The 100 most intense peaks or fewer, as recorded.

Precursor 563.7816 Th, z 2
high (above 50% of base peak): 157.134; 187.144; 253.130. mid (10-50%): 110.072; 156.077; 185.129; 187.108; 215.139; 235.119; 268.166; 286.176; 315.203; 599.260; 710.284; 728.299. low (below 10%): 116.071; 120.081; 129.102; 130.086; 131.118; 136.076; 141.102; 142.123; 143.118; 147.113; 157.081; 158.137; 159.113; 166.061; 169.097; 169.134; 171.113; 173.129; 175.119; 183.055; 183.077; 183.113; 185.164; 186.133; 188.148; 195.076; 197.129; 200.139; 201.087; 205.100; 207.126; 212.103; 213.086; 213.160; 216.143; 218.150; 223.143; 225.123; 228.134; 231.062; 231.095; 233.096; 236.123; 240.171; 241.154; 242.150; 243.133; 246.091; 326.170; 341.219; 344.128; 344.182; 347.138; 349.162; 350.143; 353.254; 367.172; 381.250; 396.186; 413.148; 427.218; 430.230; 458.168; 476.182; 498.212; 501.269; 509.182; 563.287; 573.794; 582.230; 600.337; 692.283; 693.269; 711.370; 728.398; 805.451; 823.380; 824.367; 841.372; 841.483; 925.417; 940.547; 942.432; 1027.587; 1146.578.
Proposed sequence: ALTLETMNPH (firm)
Mods: none; Formula: C48H79N13O16S; Monoisotopic mass: 1125.5488 Da; Precursor error: -0.2 ppm; Share of listed intensity explained: 72%; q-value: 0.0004; Measured neutral mass: 1125.549 Da; Peptide ends: one end was not made by the enzyme; Stretches of unproven order: A1-L2
Annotated peaks:
y1+: 156.077
y2+: 253.130
y3+: 367.172
y4+: 498.212
y5+: 599.260
y6+: 728.299
y8+: 942.432
b2+: 185.129
b3+: 286.176
y2-H2O+: 235.119
y3-H2O+: 349.162
y3-NH3+: 350.143
y5-NH3+: 582.230
y6-H2O+: 710.284
y7-H2O+: 823.380
y7-NH3+: 824.367
y8-NH3+: 925.417
b3-H2O+: 268.166
b4-H2O+: 381.250
a2+: 157.134
internal LT-CO: 187.144
internal LT-H2O: 197.129
internal TM-CO: 205.100
internal NP: 212.103
internal ET-H2O: 213.086
internal LT: 215.139
internal LE-H2O: 225.123
internal ET: 231.095
internal TM: 233.096
internal LE: 243.133
internal MN: 246.091
internal TLE-H2O: 326.170
internal TLE: 344.182
internal TMN: 347.138
internal ETMN: 476.182
H immonium: 110.072
y1+ isotope: 157.081
a2+ isotope: 158.137
b2+ isotope: 186.133
internal LT-CO isotope: 188.148
internal LT isotope: 216.143
y2-H2O+ isotope: 236.123

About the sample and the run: The study covers Spodoptera frugiperda and Trichoplusia ni. The sample: strain: Sf21; material: cells; extract: tryptic peptides, high pH reversed-phase prefractionated; method: MaxQuant Andromeda peak list, HCD FTMS. The peptides result from digestion with trypsin. Note that fragments of known charge are reported as if singly charged.